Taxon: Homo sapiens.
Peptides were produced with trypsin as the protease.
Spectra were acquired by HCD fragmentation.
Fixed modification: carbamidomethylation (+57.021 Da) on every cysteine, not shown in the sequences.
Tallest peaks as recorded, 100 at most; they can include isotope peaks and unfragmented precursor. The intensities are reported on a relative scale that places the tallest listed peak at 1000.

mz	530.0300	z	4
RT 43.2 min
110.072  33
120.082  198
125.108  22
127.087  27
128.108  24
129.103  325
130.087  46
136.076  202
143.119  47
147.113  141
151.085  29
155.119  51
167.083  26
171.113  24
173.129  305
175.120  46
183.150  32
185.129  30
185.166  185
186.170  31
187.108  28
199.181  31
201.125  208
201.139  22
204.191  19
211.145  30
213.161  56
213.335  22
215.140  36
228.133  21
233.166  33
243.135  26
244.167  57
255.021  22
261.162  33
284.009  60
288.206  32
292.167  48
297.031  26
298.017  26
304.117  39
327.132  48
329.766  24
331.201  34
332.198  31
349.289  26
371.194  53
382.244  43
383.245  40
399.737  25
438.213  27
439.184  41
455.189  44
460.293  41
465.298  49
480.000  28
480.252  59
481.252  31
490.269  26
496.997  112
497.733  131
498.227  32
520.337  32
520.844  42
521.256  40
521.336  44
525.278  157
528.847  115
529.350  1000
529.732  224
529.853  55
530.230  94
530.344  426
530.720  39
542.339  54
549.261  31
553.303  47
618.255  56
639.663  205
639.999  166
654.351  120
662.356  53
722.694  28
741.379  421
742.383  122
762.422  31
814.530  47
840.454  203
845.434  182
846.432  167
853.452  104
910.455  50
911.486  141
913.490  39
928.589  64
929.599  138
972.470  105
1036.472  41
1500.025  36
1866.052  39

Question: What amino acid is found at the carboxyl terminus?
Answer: The residue is lysine (K).

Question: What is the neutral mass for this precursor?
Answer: 2116.091 Da, where the mass equals 4 times (m/z − 1.00728).

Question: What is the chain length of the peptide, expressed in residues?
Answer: 18 residues long.

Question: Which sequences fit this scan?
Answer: {"LSPNDQYKFLAVSTDYKK": "99%"}

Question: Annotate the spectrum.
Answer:
- Imm-F, 120.08
- y1-H2O, 129.10
- y1-NH3, 130.09
- Imm-Y, 136.08
- int(AV-CO), 143.12
- y1, 147.11
- int(AV), 171.11
- a2, 173.13
- int(LA), 185.13
- int(VS), 187.11
- b2, 201.13
- int(FL-CO), 233.17
- int(FL), 261.16
- int(YK), 292.17
- int(STD), 304.12
- int(PND), 327.13
- int(FLA), 332.20
- y6(2+), 371.19
- int(PNDQ), 455.19
- int(KFLA), 460.29
- y16(4+), 480.00
- y16(4+) 13C, 480.25
- y4, 553.30
- int(PNDQY), 618.26
- y16(3+), 639.66
- y16(3+) 13C, 640.00
- y5, 654.35
- y6, 741.38
- y6 13C, 742.38
- y7, 840.45
- y14(2+), 853.45
- y15(2+), 910.46
- y8, 911.49